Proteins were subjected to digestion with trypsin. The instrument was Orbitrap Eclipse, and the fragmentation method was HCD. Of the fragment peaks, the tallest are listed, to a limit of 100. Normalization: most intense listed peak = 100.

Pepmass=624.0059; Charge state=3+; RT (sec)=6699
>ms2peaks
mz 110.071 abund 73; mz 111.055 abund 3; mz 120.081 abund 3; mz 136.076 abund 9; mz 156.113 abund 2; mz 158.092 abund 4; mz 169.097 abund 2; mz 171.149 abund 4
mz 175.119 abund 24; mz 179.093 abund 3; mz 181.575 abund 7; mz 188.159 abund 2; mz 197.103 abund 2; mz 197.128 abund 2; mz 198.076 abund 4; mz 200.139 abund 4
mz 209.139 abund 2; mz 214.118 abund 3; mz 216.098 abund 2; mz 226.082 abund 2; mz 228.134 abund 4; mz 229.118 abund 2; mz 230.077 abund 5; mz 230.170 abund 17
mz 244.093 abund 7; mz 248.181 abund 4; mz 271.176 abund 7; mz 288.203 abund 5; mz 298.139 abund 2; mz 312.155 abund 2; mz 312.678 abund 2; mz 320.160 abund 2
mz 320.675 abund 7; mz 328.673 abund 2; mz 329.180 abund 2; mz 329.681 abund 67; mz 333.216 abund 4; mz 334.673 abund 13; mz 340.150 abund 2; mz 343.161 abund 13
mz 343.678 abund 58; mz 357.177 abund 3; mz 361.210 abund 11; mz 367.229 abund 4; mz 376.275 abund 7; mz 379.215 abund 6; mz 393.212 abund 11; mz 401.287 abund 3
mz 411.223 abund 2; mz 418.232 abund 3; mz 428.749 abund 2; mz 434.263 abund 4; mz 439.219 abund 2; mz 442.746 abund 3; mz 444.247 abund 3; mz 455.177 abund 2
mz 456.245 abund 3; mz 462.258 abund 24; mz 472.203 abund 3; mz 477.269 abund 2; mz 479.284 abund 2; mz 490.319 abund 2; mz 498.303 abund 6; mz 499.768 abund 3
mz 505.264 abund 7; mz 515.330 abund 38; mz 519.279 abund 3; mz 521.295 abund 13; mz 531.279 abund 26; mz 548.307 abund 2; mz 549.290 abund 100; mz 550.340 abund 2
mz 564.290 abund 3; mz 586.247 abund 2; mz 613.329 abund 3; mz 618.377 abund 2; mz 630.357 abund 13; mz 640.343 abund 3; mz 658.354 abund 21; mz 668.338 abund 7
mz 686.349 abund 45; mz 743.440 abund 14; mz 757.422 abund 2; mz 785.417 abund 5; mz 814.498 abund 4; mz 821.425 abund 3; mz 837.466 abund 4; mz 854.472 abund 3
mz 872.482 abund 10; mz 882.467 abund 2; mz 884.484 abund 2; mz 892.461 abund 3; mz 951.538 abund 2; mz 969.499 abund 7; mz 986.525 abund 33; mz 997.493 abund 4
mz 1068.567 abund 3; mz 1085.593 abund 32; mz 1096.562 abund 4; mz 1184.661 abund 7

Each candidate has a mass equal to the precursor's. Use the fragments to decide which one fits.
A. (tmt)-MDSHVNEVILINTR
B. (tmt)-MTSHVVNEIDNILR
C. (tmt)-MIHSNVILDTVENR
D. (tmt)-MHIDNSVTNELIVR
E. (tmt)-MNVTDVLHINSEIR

It is B, (tmt)-MTSHVVNEIDNILR. Matched b and y ions by option: 3 for A, 21 for B, 3 for C, 4 for D and 3 for E.

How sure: 0.99
Fragment ions: 175.12 (y1) | 288.20 (y2) | 401.29 (y3) | 515.33 (y4) | 630.36 (y5) | 743.44 (y6) | 872.48 (y7) | 986.53 (y8) | 1085.59 (y9) | 1184.66 (y10) | 361.21 (b1) | 462.26 (b2) | 549.29 (b3) | 686.35 (b4) | 343.68 (b4²⁺) | 785.42 (b5) | 393.21 (b5²⁺) | 884.48 (b6) | 442.75 (b6²⁺) | 499.77 (b7²⁺) | 564.29 (b8²⁺) | 158.09 (y1-NH3) | 271.18 (y2-NH3) | 498.30 (y4-NH3) | 613.33 (y5-NH3) | 854.47 (y7-H2O) | 969.50 (y8-NH3) | 1068.57 (y9-NH3) | 444.25 (b2-H2O) | 531.28 (b3-H2O) | 668.34 (b4-H2O) | 334.67 (b4-H2O²⁺) | 333.22 (a1) | 434.26 (a2) | 521.30 (a3) | 658.35 (a4) | 757.42 (a5) | 200.14 (NI-CO internal) | 214.12 (VN internal) | 216.10 (NE-CO internal) | 226.08 (NE-H2O internal) | 228.13 (NI internal) | 229.12 (ID internal) | 230.08 (DN internal) | 244.09 (NE internal) | 343.16 (VNE internal) | 357.18 (NEI internal) | 456.25 (VNEI internal) | 472.20 (NEID internal) | 110.07 (imm(H)) | 230.17 (tag ion)